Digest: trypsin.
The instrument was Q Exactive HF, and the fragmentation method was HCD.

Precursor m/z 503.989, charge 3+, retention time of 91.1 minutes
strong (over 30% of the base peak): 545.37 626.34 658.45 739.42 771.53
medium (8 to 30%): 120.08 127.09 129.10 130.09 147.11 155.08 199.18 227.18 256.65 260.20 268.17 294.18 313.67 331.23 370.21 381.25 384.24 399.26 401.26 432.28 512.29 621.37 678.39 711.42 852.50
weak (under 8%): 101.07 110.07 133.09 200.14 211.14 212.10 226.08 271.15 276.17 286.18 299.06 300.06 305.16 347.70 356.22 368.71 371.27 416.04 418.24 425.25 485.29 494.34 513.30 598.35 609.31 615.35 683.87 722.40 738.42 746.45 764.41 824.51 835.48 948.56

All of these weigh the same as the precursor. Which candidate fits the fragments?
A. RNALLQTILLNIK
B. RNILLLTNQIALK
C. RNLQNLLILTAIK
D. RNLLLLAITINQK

C fits best.

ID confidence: 99%
Fragment ions:
147.11 → y1
260.20 → y2
331.23 → y3
432.28 → y4
545.37 → y5
658.45 → y6
771.53 → y7
271.15 → b2
384.24 → b3
256.65 → b4^2+
626.34 → b5
313.67 → b5^2+
739.42 → b6
370.21 → b6^2+
129.10 → y1-H2O
130.09 → y1-NH3
609.31 → b5-NH3
305.16 → b5-NH3^2+
722.40 → b6-NH3
835.48 → b7-NH3
418.24 → b7-NH3^2+
948.56 → b8-NH3
598.35 → a5
711.42 → a6
199.18 → internal-LL-CO
227.18 → internal-LL
268.17 → internal-LTA-H2O
286.18 → internal-LTA
399.26 → internal-ILTA
101.07 → imm. Q